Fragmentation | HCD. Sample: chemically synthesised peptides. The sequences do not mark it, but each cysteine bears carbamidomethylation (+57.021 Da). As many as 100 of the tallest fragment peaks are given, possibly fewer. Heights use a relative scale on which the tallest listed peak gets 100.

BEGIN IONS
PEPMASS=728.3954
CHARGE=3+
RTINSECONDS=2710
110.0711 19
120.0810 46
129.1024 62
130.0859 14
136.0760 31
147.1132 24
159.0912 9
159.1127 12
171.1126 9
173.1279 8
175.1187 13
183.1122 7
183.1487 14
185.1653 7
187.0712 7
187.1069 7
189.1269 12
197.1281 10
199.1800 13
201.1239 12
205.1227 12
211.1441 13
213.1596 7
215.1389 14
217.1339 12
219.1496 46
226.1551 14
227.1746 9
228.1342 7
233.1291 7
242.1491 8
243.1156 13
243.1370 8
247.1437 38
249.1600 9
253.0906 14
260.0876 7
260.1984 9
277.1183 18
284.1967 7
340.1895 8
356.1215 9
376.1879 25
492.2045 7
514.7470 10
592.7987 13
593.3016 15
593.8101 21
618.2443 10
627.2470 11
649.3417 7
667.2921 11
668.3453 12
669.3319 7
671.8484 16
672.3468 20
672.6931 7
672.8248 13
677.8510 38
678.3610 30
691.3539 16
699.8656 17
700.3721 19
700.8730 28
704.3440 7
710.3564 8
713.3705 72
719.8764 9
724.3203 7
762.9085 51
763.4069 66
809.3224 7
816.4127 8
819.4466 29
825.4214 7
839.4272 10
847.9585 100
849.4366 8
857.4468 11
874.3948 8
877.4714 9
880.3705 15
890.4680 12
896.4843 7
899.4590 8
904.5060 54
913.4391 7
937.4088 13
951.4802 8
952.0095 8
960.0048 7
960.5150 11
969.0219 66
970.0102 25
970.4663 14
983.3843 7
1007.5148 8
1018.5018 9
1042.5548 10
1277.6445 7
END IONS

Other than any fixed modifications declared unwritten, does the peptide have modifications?
None.

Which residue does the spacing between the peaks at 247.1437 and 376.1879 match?
Gap: 129.0442 | Match: glutamate (E) | Residue mass: 129.0426

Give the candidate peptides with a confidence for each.
VFELGLVAGLGHQEFARPSR
Probability: 99%

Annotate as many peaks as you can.
175.1187 -> y1+, 592.7987 -> y10++, 649.3417 -> y11++, 677.8510 -> y12++, 713.3705 -> y13++, 762.9085 -> y14++, 819.4466 -> y15++, 847.9585 -> y16++, 904.5060 -> y17++, 969.0219 -> y18++, 1042.5548 -> y19++, 247.1437 -> b2+, 376.1879 -> b3+, 669.3319 -> y12-NH3++, 960.5150 -> y18-NH3++, 219.1496 -> a2+, 228.1342 -> int VAG, 242.1491 -> int AGL, 284.1967 -> int LGL, 110.0711 -> immonium H, 120.0810 -> immonium F, 593.3016 -> y10++ isotope, 763.4069 -> y14++ isotope

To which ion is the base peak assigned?
m/z 847.9585 is labelled y16++, which refers to the last 16 residues (GLVAGLGHQEFARPSR), charge 2+.

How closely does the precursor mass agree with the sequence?
From the calculated m/z, 728.3955, an error of -0.2 ppm follows.